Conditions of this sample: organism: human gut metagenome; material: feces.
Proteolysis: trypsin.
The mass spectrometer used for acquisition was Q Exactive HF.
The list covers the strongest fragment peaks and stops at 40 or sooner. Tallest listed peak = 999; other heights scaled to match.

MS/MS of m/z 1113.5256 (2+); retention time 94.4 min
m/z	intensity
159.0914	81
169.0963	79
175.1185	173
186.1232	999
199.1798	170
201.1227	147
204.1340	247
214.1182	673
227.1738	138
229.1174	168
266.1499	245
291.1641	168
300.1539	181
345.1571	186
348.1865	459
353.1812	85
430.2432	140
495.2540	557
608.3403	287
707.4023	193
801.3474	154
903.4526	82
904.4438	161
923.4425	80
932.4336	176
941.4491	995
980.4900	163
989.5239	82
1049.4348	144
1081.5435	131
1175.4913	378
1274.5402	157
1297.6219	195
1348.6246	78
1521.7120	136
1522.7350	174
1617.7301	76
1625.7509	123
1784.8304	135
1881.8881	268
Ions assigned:
204.1340: y2 +GK
291.1641: y3 +S
348.1865: y4 +G
495.2540: y5 +F
608.3403: y6 +L
707.4023: y7 +V
980.4900: y10 +GTD
1081.5435: y11 +T
1297.6219: y13 +SE
1784.8304: y18
1881.8881: y19 +P
941.4491: y19(2+)
214.1182: b2 +NV
345.1571: b3 +M
932.4336: y19-18(2+)
186.1232: a2
169.0963: int. PA
266.1499: int. PPA
353.1812: int. PPAS
Top hit: NVMPPASTMSETGTDVLFGSGK
Posterior probability: 99%
Competing matches: none close
PTMs: none; Molecular formula: C94H152N24O34S2; Precursor mass error: +1.0 ppm; Share of listed intensity explained: 67%; Precursor neutral mass: 2225.037 Da